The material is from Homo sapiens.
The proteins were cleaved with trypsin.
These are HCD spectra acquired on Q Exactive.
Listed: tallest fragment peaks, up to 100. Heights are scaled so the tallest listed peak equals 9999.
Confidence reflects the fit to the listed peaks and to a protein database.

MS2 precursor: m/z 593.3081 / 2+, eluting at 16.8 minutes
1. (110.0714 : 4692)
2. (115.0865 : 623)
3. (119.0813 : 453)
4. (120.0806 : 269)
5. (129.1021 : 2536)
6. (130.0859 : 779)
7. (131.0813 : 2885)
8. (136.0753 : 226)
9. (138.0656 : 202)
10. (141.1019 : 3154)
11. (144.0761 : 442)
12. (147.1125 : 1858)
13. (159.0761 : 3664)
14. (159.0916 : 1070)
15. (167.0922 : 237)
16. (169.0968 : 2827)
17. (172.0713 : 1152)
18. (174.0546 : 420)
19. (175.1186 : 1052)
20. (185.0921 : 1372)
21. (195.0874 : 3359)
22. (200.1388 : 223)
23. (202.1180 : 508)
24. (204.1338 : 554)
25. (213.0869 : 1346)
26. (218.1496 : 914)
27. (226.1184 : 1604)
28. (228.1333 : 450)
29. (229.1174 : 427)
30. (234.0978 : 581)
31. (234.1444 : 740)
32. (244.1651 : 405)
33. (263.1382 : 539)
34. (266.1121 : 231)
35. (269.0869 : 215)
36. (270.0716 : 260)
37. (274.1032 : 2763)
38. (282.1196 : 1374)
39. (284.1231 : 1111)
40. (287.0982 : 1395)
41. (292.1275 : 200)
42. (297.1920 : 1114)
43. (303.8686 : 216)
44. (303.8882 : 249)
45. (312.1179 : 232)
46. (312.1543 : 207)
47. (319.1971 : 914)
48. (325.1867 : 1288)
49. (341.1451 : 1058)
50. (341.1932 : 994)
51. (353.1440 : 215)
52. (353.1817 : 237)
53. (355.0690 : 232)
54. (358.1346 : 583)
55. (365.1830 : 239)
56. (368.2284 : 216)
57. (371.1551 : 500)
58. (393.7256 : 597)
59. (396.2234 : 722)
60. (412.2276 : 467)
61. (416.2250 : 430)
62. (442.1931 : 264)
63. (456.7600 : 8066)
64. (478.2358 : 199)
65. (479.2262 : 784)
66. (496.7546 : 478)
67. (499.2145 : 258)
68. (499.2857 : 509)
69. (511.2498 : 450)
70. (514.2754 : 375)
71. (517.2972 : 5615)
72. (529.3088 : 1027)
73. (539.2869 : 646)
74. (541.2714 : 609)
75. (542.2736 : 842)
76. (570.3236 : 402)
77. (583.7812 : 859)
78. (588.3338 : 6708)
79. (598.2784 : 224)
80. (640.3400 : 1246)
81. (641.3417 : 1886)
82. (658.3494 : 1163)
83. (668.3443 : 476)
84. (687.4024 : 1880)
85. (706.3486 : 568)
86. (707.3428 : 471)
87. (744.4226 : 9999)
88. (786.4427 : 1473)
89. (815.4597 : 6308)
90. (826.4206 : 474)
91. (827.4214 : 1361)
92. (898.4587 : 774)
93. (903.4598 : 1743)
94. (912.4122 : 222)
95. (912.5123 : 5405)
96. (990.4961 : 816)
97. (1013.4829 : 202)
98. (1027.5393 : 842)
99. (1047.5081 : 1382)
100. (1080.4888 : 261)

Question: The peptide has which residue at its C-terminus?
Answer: It is lysine (K).

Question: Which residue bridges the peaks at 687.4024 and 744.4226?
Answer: The gap comes to 57.0202. The residue that fits is glycine (G), residue mass 57.0215.

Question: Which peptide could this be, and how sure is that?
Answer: SADPAGVAPTTAK
Reliability: firm, 99%

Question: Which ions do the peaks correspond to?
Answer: 129.1021 -> y1-H2O | 130.0859 -> y1-NH3 | 131.0813 -> a2 | 141.1019 -> int. PA-CO | 147.1125 -> y1 | 159.0761 -> b2 | 169.0968 -> int. PA | 185.0921 -> int. DP-CO | 200.1388 -> y2-H2O | 213.0869 -> int. DP | 218.1496 -> y2 | 226.1184 -> int. PAG | 228.1333 -> int. AGV | 274.1032 -> b3 | 284.1231 -> int. ADP | 319.1971 -> y3 | 325.1867 -> int. PAGV | 341.1451 -> int. DPAG | 353.1440 -> b4-H2O | 371.1551 -> b4 | 396.2234 -> int. PAGVA | 442.1931 -> b5 | 456.7600 -> y10²⁺ | 499.2145 -> b6 | 499.2857 -> y5-H2O | 514.2754 -> y11²⁺ | 517.2972 -> y5 | 570.3236 -> y6-H2O | 588.3338 -> y6 | 598.2784 -> b7 | 687.4024 -> y7 | 744.4226 -> y8 | 815.4597 -> y9 | 912.5123 -> y10 | 1027.5393 -> y11

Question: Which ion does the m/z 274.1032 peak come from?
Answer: The signal at m/z 274.1032 is annotated b3: the first 3 residues (SAD), charge 1+.

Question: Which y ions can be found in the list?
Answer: y1, y2, y3, y5, y6, y7, y8, y9, y10 and y11.

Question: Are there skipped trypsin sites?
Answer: The peptide contains none.